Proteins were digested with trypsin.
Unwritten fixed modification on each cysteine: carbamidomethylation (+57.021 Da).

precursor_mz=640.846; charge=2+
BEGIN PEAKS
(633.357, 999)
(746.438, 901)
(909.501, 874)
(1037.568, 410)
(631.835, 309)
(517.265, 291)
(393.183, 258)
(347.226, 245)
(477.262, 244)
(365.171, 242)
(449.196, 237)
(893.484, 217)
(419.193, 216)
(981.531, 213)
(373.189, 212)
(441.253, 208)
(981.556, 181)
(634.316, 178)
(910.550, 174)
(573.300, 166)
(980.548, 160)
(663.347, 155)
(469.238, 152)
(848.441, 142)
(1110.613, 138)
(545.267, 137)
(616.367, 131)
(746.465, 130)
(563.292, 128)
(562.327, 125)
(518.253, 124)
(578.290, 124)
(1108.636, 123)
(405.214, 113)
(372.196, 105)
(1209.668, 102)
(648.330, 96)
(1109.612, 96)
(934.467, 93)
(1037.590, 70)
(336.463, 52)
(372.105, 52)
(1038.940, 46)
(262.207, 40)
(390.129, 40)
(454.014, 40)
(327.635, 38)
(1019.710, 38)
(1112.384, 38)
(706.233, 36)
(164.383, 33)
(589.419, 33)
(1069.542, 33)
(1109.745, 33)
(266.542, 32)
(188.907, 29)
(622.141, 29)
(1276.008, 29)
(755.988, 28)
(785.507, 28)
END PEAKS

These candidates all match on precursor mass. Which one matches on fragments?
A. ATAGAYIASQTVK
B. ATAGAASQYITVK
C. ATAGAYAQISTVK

A - ATAGAYIASQTVK. Count the b and y ions that match: 10 for A, 6 for B and 7 for C.

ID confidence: near certain, 99%
Marked peaks:
347.226  y3
405.214  GAYI internal
562.327  y5
631.835  parent-18^2
633.357  y6
648.330  b7
746.438  y7
909.501  y8
934.467  b10
980.548  y9
981.556  y9 13C
1037.568  y10
1209.668  y12